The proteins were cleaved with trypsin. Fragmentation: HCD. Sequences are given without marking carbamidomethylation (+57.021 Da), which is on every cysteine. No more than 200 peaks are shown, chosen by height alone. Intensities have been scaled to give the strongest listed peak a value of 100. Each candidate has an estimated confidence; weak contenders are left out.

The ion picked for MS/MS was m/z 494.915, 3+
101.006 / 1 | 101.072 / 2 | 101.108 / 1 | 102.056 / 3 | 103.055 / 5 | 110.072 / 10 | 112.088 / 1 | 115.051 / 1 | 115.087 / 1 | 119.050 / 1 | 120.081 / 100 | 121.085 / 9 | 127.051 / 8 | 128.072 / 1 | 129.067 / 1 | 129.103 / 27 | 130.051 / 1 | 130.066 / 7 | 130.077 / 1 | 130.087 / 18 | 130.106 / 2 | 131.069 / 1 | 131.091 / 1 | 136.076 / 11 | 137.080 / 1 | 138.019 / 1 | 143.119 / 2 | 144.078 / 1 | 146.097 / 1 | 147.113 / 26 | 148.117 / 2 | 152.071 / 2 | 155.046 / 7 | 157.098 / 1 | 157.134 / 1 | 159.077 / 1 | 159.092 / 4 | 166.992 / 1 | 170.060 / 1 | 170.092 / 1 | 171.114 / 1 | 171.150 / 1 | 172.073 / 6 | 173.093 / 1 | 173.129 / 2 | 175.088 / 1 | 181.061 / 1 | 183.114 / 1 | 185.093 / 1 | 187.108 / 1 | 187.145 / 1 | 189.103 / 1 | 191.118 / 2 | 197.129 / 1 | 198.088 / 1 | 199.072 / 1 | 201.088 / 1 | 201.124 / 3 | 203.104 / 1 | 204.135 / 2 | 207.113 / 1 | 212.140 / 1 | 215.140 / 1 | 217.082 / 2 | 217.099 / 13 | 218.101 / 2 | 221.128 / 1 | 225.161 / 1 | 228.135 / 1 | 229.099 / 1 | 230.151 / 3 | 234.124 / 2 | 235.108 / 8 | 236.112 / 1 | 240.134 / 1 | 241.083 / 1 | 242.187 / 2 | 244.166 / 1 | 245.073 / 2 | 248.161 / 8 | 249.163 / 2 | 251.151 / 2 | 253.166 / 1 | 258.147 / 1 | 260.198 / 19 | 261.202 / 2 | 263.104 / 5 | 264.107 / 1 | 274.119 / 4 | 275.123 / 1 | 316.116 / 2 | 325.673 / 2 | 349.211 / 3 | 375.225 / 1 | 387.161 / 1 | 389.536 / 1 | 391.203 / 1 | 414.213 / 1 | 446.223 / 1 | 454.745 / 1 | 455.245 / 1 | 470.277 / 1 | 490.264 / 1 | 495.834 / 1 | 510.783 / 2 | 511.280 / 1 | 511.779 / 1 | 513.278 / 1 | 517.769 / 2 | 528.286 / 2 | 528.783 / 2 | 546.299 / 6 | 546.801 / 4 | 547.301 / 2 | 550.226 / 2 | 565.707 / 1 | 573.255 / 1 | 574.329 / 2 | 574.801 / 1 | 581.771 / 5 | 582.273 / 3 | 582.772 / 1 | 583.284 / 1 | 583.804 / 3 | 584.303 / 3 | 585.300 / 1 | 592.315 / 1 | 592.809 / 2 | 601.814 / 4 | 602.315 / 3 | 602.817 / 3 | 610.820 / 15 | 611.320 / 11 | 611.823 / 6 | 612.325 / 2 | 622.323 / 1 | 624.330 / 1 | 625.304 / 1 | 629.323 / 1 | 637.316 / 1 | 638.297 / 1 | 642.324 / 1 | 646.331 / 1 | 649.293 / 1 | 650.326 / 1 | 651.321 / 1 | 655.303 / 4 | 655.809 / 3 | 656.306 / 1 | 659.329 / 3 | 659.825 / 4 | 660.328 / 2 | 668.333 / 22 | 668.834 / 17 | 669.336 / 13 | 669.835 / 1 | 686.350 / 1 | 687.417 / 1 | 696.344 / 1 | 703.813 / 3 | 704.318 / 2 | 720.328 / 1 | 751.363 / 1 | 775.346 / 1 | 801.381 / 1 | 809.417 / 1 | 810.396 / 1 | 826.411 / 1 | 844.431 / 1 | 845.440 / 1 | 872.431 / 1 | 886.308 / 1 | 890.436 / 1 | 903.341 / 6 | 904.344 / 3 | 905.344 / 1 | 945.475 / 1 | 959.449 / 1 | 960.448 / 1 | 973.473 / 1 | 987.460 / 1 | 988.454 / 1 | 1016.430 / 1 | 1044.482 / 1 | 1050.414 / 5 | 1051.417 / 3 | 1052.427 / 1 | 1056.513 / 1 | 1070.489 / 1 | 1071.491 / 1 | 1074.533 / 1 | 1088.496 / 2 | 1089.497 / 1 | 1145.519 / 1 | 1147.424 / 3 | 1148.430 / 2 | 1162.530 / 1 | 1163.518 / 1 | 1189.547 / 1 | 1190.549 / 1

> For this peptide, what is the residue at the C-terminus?
K (lysine).

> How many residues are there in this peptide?
Peptide length = 12 residues.

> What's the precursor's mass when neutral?
1481.723 Da. Working: subtract the proton mass 1.00728 from the m/z, then multiply by 3.

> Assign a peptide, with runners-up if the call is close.
FDEALRESWTTK (near certain, 99%)

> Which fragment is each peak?
- y1, 147.113
- y2, 248.161
- y3, 349.211
- y5, 622.323
- y6, 751.363
- y8²⁺, 510.783
- y9²⁺, 546.299
- y10²⁺, 610.820
- y11²⁺, 668.333
- b2, 263.104
- y1-H2O, 129.103
- y1-NH3, 130.087
- y2-H2O, 230.151
- y7-NH3, 890.436
- y10-H2O²⁺, 601.814
- y11-H2O²⁺, 659.329
- y11-NH3²⁺, 659.825
- a2, 235.108
- int. EA-CO, 173.093
- int. TT-H2O, 185.093
- int. ES-H2O, 199.072
- int. EA, 201.088
- int. TT, 203.104
- int. ES, 217.082
- int. SW, 274.119
- int. DEA, 316.116
- int. EALR, 470.277
- imm K, 101.108
- imm E, 102.056
- imm R-NH3, 112.088
- imm F, 120.081
- imm W, 159.092
- imm F iso1, 121.085
- y1-NH3 iso1, 131.091
- y1 iso1, 148.117
- a2 iso1, 236.112
- y2 iso1, 249.163
- b2 iso1, 264.107
- int. SW iso1, 275.123
- y8²⁺ iso1, 511.280
- y8²⁺ iso2, 511.779
- y9²⁺ iso1, 546.801
- y9²⁺ iso2, 547.301
- y10-H2O²⁺ iso1, 602.315
- y10-H2O²⁺ iso2, 602.817
- y10²⁺ iso1, 611.320
- y10²⁺ iso2, 611.823
- y10²⁺ iso3, 612.325
- y11-NH3²⁺ iso1, 660.328
- y11²⁺ iso1, 668.834
- y11²⁺ iso2, 669.336
- y11²⁺ iso3, 669.835

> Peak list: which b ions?
b2.